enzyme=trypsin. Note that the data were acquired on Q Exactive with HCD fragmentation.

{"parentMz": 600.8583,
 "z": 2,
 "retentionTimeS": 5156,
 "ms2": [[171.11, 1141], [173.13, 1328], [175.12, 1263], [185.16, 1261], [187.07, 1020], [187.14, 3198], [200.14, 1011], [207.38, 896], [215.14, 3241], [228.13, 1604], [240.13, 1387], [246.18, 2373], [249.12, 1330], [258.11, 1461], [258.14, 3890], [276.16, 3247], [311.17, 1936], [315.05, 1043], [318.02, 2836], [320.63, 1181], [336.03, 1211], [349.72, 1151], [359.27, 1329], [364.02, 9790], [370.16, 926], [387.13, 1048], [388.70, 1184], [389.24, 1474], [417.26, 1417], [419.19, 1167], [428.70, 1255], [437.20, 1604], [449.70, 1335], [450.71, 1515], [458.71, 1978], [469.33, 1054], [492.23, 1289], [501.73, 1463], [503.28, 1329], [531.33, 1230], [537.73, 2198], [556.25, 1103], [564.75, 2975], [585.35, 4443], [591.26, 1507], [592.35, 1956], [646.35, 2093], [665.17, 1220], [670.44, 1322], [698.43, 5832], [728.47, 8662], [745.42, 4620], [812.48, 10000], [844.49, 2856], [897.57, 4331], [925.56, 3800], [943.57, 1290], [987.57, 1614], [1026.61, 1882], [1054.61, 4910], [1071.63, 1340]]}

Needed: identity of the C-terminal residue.
Lysine, i.e. K.

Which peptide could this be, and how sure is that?
RIFPAINIEK [99%]

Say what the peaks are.
258.14: y2-H2O, 276.16: y2, 349.72: b6(2+), 389.24: y3, 417.26: b3, 503.28: y4, 585.35: b5, 592.35: prec-NH3(2+), 670.44: a6, 698.43: b6, 812.48: b7, 897.57: a8, 925.56: b8, 1026.61: y9-H2O, 1054.61: b9

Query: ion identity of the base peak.
m/z 812.48 is assigned as b7, that is, the first 7 residues (RIFPAIN), charge 1+.

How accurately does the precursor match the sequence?
Calculation gives m/z 600.8586, hence an error of -0.5 ppm.

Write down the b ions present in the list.
b3, b5, b6, b7, b8 and b9.

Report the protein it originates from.
Transcription termination factor Rho (rho, O67031), residues 371 to 380.